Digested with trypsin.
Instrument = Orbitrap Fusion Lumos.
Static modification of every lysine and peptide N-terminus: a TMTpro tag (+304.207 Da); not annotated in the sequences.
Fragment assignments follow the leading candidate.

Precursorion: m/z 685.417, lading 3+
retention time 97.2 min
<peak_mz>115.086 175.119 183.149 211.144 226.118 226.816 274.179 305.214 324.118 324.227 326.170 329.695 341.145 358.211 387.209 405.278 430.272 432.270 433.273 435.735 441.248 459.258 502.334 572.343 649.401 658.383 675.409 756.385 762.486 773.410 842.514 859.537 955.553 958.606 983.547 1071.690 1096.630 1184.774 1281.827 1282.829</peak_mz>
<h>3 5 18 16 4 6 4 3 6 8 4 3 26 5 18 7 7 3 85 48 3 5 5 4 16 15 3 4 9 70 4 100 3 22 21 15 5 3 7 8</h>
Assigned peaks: {"y1 +R": 175.119, "y4 +TLI": 502.334, "y5 +F": 649.401, "y6 +L": 762.486, "y7 +P": 859.537, "y7^2": 430.272, "y8 +V": 958.606, "y9 +L": 1071.690, "y10 +L": 1184.774, "y11 +P": 1281.827, "b1 +Q": 433.273, "b3 +PQ": 658.383, "b4 +D": 773.410, "b6 +PL": 983.547, "b7 +L": 1096.630, "y7-NH3": 842.514, "b4-NH3": 756.385, "a1": 405.278, "a6": 955.553, "int. PL-CO": 183.149, "int. PL": 211.144, "int. PQ": 226.118, "int. PLL": 324.227, "int. DPL": 326.170, "int. PQD": 341.145, "int. PLF": 358.211, "int. PLFT": 459.258, "int. PLFTL": 572.343, "cleaved tag": 305.214, "y11 13C": 1282.829}
Proposed peptide: QPQDPLLVPLFTLIR
Confidence: 99%
Mods: only the fixed ones
Theoretical neutral mass: 2053.2260 Da
Backbone bonds with an ion: 11 of 14